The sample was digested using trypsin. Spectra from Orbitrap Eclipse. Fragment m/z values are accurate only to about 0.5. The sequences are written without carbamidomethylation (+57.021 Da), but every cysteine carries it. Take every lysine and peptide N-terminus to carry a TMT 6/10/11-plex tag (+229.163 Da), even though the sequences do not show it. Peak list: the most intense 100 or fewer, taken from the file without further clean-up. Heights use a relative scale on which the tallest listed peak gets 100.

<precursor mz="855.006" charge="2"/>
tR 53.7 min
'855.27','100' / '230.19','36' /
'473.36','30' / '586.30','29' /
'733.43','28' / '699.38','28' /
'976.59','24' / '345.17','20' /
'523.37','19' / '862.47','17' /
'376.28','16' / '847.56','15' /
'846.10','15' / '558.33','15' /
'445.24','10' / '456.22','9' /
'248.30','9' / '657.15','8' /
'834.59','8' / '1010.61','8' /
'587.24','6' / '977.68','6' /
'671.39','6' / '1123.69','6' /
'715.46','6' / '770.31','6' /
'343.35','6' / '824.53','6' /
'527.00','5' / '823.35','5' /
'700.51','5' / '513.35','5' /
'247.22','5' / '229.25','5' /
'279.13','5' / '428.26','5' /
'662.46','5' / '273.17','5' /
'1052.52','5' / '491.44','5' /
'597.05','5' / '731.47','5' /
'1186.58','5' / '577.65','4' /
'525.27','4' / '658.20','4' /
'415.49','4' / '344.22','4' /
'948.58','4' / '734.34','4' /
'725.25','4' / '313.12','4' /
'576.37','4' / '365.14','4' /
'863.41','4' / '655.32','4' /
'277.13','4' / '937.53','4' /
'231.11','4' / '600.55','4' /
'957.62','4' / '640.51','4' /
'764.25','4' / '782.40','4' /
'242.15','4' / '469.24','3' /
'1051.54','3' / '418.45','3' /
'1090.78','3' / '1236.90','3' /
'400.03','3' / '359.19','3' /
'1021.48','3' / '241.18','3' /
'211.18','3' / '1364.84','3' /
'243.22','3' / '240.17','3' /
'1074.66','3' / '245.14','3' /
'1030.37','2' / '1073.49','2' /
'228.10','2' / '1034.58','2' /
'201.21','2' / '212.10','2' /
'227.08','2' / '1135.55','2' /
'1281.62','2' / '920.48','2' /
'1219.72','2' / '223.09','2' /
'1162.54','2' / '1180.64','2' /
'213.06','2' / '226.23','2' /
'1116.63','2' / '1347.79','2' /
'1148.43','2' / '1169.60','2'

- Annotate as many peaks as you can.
  376.28: y1 +K
523.37: y2 +F
733.43: y4 +PL
847.56: y5 +N
1010.61: y6 +Y
1123.69: y7 +L
1236.90: y8 +L
1364.84: y9 +Q
345.17: b1 +D
473.36: b2 +Q
586.30: b3 +L
699.38: b4 +L
862.47: b5 +Y
976.59: b6 +N
1073.49: b7 +P
1186.58: b8 +L
715.46: y4-H2O
1219.72: y8-NH3
1347.79: y9-NH3
456.22: b2-NH3
1169.60: b8-NH3
445.24: a2
558.33: a3
671.39: a4
948.58: a6
846.10: precursor-H2O++
587.24: b3 13C
700.51: b4 13C
734.34: y4 13C
863.41: b5 13C
977.68: b6 13C

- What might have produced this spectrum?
  DQLLYNPLFK
Est. probability: 99%

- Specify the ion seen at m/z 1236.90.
  The ion y8 accounts for m/z 1236.90: the last 8 residues (LLYNPLFK), charge 1+.

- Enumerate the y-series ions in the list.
  y1, y2, y4, y5, y6, y7, y8 and y9.

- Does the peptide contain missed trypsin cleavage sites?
  No missed cleavages.

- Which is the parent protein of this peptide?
  Polypeptide N-acetylgalactosaminyltransferase 3 (Galnt3, P70419), residues 594 to 603.